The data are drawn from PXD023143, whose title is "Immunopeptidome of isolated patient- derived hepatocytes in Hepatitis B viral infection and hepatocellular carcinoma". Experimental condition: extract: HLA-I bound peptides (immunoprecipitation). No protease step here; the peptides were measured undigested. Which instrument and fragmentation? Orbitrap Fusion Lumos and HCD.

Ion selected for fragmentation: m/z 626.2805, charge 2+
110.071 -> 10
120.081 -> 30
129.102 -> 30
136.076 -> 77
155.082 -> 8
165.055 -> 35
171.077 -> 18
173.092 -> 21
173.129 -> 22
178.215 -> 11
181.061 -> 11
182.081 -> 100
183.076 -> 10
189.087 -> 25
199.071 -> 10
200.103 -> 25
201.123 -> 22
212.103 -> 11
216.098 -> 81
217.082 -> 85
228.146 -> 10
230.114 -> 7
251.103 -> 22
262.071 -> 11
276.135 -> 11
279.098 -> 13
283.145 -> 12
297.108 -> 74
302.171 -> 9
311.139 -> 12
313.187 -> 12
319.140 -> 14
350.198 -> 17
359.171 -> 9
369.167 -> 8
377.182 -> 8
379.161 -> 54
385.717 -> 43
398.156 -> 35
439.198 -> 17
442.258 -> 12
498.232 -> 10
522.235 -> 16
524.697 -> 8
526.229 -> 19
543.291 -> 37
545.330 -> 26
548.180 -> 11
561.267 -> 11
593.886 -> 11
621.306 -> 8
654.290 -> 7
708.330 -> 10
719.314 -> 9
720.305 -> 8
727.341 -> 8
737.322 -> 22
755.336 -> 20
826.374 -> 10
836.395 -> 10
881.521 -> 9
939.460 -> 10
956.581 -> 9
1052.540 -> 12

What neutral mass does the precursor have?
Using (m/z − 1.00728) × 2, the mass is 1250.546 Da.

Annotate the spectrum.
y1 = 182.081 | y2 = 297.108 | y3 = 398.156 | b2 = 216.098 | b3 = 379.161 | b4 = 526.229 | b5 = 654.290 | b6 = 755.336 | y2-H2O = 279.098 | b2-NH3 = 199.071 | b6-H2O = 737.322 | b7-H2O = 836.395 | a4 = 498.232 | a6 = 727.341 | int(TV-CO) = 173.129 | int(TD-CO) = 189.087 | int(TV) = 201.123 | int(QT-H2O) = 212.103 | int(TD) = 217.082 | int(QT) = 230.114 | int(FQ) = 276.135 | int(YF-CO) = 283.145 | int(TVT) = 302.171 | int(YF) = 311.139 | int(FQT-H2O) = 359.171 | int(FQT) = 377.182 | int(QYF) = 439.198 | immonium F = 120.081 | immonium Y = 136.076

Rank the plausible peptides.
SQYFQTVTDY [high, 99%]

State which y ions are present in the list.
y1, y2 and y3.